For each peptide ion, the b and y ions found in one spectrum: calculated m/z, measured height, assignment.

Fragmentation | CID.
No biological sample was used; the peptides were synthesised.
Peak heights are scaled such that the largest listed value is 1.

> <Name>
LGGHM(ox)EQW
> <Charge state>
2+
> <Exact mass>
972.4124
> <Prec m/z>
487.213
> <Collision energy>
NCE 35
       mz rel. int. Annotation
=============================
  171.113      0.01        b2
  205.097      0.40        y1
  321.139      0.01      b6++
  333.156      0.04        y2
  365.193      0.07        b4
  385.169      0.16      b7++
  430.671      0.02      y7++
  462.198      0.02        y3
  512.229      0.05        b5
  609.234      0.03        y4
  641.271      0.13        b6
  769.330      1.00        b7
  803.314      0.03        y6
  860.336      0.04        y7

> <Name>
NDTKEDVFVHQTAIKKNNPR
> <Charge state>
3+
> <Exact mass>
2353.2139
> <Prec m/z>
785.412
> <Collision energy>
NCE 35
       mz rel. int. Annotation
=============================
  272.172      0.31        y2
  459.220      0.02        b4
  500.258      0.10        y4
  521.312      0.02      y9++
  585.341      1.00     y10++
  588.262      0.02        b5
  593.280      0.05     b10++
  628.353      0.19        y5
  653.871      0.21     y11++
  657.310      0.02     b11++
  703.289      0.38        b6
  743.352      0.05     b13++
  756.448      0.17        y6
  776.939      0.19     y13++
  799.894      0.05     b14++
  802.358      0.02        b7
  826.473      0.31     y14++
  863.942      0.02     b15++
  869.532      0.12        y7
  883.987      0.43     y15++
  927.989      0.02     b16++
  940.569      0.17        y8
  948.508      0.95     y16++
  949.426      0.14        b8
  985.010      0.86     b17++
 1012.555      0.33     y17++
 1041.616      0.17        y9
 1048.495      0.05        b9
 1063.079      0.17     y18++
 1169.675      0.07       y10
 1185.553      0.05       b10
 1306.734      0.02       y11

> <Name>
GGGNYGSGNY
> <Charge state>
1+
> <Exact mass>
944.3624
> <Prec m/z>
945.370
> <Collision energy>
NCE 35
       mz rel. int. Annotation
=============================
  296.124      0.01        y2
  353.146      0.01        y3
  440.178      0.07        y4
  449.178      0.25        b5
  497.199      0.53        y5
  506.199      0.14        b6
  593.231      0.14        b7
  650.253      0.18        b8
  660.262      1.00        y6
  764.296      0.66        b9
  774.305      0.15        y7
  831.327      0.25        y8
  888.348      0.01        y9

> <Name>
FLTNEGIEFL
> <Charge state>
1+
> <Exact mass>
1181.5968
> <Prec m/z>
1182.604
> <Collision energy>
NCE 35
       mz rel. int. Annotation
=============================
  362.207      0.02        b3
  476.250      0.02        b4
  578.318      0.02        y5
  605.293      0.27        b5
  662.314      0.12        b6
  707.361      0.20        y6
  775.398      0.42        b7
  821.404      0.17        y7
  904.441      0.69        b8
  922.452      0.32        y8
 1035.536      0.07        y9
 1051.510      1.00        b9

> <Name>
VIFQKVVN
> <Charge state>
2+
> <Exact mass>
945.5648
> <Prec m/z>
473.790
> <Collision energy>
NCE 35
       mz rel. int. Annotation
=============================
  213.160      0.31        b2
  232.129      0.05        y2
  331.198      0.01        y3
  358.229      0.01      b6++
  360.228      0.07        b3
  367.713      0.28      y6++
  424.255      0.06      y7++
  459.293      0.07        y4
  488.287      0.03        b4
  587.351      0.09        y5
  616.382      0.02        b5
  715.450      0.09        b6
  734.420      1.00        y6
  847.504      0.02        y7

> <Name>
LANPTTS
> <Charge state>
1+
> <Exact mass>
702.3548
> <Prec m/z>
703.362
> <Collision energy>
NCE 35
       mz rel. int. Annotation
=============================
  299.171      0.05        b3
  308.145      0.02        y3
  396.224      0.04        b4
  405.198      1.00        y4
  497.272      0.16        b5
  519.241      0.44        y5
  590.278      0.02        y6
  598.320      0.81        b6

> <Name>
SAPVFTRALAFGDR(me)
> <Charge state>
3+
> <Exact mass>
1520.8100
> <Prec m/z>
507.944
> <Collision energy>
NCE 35
       mz rel. int. Annotation
=============================
  189.135      0.12        y1
  361.183      0.37        y3
  415.730      0.12      b8++
  472.272      0.87      b9++
  502.266      0.25        b5
  579.289      0.62        y5
  581.324      0.25     b11++
  584.317      0.50     y10++
  633.851      0.12     y11++
  682.378      1.00     y12++
  830.452      0.12        b8

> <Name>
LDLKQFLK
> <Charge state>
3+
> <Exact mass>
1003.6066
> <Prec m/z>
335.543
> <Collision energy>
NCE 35
       mz rel. int. Annotation
=============================
  147.113      0.02        y1
  229.118      0.18        b2
  260.197      0.01        y2
  268.166      0.02      y4++
  373.216      0.02      b6++
  388.755      1.00      y6++
  407.265      0.04        y3
  446.269      0.76      y7++
  470.297      0.01        b4
  535.324      0.03        y4